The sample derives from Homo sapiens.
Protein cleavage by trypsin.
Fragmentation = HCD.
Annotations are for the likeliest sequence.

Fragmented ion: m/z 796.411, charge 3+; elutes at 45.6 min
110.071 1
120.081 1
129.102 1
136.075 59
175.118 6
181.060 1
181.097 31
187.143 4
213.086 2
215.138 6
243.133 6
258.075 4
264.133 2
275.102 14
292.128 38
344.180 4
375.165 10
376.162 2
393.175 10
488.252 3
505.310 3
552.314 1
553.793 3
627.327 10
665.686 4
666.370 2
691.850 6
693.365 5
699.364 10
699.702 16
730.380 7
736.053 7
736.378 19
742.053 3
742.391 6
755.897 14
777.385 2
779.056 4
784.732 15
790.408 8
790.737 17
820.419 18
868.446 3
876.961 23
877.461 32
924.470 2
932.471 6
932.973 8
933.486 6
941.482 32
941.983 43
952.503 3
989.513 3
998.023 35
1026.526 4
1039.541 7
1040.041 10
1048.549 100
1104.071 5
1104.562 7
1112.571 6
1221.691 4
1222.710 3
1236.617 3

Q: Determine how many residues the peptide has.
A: 18 residues.

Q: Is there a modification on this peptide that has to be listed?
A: The answer is no.

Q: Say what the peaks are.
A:
  175.12 y1 +R
  552.31 y4 +YLT
  553.79 y8^2
  627.33 y9^2 +F
  691.85 y10^2 +E
  755.90 y11^2 +K
  820.42 y12^2 +E
  876.96 y13^2 +L
  941.48 y14^2 +E
  998.02 y15^2 +L
  665.69 y15^3
  1048.55 y16^2 +T
  699.36 y16^3
  1112.57 y17^2 +Q
  742.05 y17^3
  292.13 b2 +YQ
  393.18 b3 +T
  952.50 y7-17
  1236.62 y9-17
  868.45 y13-17^2
  932.47 y14-18^2
  932.97 y14-17^2
  989.51 y15-17^2
  1039.54 y16-18^2
  1040.04 y16-17^2
  1104.07 y17-17^2
  275.10 b2-17
  375.17 b3-18
  488.25 b4-18
  730.38 b6-18
  264.13 a2
  790.41 parent-18^3
  790.74 parent-17^3
  187.14 int TL-28
  215.14 int TL
  243.13 int LE
  344.18 int TLE
  110.07 immonium H
  120.08 immonium F
  136.08 immonium Y
  699.70 y16^3 isotope
  742.39 y17^3 isotope
  877.46 y13^2 isotope
  941.98 y14^2 isotope

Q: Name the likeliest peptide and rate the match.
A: YQTLELEKEFHFNRYLTR - 99%